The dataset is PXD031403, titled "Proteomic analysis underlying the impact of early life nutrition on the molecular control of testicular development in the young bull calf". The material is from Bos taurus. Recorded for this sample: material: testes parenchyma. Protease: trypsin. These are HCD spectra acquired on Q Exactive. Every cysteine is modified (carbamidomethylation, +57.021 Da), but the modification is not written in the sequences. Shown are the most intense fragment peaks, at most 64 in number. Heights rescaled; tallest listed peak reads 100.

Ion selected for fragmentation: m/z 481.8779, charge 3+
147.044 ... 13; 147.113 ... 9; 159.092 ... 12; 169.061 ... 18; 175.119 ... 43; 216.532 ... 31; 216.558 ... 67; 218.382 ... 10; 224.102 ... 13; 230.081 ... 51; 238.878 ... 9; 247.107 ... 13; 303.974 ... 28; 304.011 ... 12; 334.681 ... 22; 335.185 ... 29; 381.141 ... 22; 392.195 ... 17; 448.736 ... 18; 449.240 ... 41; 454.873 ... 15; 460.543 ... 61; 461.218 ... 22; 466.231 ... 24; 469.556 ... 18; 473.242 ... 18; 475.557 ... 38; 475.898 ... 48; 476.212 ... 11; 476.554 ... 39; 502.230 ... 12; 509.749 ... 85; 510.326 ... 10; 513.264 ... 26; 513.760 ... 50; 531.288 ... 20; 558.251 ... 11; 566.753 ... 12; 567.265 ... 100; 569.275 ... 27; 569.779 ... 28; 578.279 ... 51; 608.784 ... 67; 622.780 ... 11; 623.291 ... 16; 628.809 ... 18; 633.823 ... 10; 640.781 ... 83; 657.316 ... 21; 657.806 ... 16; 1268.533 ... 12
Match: YM(ox)DSREDEQVR, 99%
Chemical formula: C57H90N18O24S; Monoisotopic mass: 1442.6096 Da; Mass error: +1.6 ppm; Share of listed intensity explained: 34%; Bond coverage: 6 of 10; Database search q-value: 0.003; Organism: Bos taurus; Neutral mass: 1442.612 Da; Order taken from the database: R5-D7, E8-V10
What each peak is: 567.265 [y9++] | 509.749 [y8++] | 640.781 [y10++] | 608.784 [y10-CH4SO++] | 460.543 [precursor-CH4SO+++] | 175.119 [y1] | 466.231 [y7++] | 531.288 [y4] | 247.107 [b2-CH4SO]